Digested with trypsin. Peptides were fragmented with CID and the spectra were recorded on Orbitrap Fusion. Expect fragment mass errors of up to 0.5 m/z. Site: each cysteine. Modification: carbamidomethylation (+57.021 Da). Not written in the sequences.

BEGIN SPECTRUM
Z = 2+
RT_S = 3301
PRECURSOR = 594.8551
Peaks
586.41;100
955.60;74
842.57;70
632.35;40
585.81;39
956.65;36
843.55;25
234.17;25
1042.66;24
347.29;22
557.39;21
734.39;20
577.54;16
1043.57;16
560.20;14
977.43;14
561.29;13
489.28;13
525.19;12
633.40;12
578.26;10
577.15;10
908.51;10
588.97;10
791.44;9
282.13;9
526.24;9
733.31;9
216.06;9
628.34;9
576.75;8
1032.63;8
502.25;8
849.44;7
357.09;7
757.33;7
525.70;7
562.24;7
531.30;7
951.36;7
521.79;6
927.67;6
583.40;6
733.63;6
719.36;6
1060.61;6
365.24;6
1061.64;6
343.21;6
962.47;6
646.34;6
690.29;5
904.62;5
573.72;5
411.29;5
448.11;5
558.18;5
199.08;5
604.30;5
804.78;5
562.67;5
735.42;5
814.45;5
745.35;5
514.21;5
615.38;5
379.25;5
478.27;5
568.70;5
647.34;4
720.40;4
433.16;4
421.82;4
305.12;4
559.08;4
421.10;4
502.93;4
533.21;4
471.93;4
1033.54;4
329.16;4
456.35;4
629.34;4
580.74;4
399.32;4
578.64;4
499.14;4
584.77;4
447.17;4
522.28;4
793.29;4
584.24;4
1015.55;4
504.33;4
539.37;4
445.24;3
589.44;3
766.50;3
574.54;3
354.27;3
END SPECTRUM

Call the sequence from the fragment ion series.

The precursor at m/z 594.8551, charge 2+, has a neutral mass of 1187.696 Da.

From a start of water plus a proton (19.018), the y ions read from the C-terminal end:
y2 234.17: +215.15 = a gap (could be K/Q + S, or N + T, in either order)
y3 347.29: +113.12 = L/I
y5 557.39: +210.10 = a gap (could be L/I + P, in either order)
y6 628.34: +70.95 = A
y7 791.44: +163.10 = Y
y8 904.62: +113.18 = L/I
y9 1032.63: +128.01 = K/Q
How far from the last y ion to MH+? 156.07 = R

Here is the b series, read from the N-terminus and starting from a proton (1.007):
b 632.35: +631.34 = an unread stretch
b 842.57: +210.22 = a gap (could be L/I + P, in either order)
b 955.60: +113.03 = L/I
b 1042.66: +87.06 = S
Step from the last b ion to MH+ less water: 128.03 = K/Q

The steps fix R(K/Q)LYA[gap 210.22]LS(K/Q), where a mass stands for residues that they leave open. Mass does not tell L from I, so L stands for either.

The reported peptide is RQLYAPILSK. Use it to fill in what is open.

210.22: PI, 210.137 by calculation
Its calculated mass is 1187.703 Da, and the precursor gives 1187.696.

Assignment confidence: secure, 99%
Assignments: 216.06 y2-H2O; 234.17 y2; 347.29 y3; 539.37 y5-H2O; 557.39 y5; 585.81 precursor-H2O 2+; 615.38 b5-NH3; 628.34 y6; 629.34 y6 isotope; 632.35 b5; 633.40 b5 isotope; 791.44 y7; 842.57 b7; 843.55 b7 isotope; 904.62 y8; 955.60 b8; 956.65 b8 isotope; 1032.63 y9; 1033.54 y9 isotope; 1042.66 b9; 1043.57 b9 isotope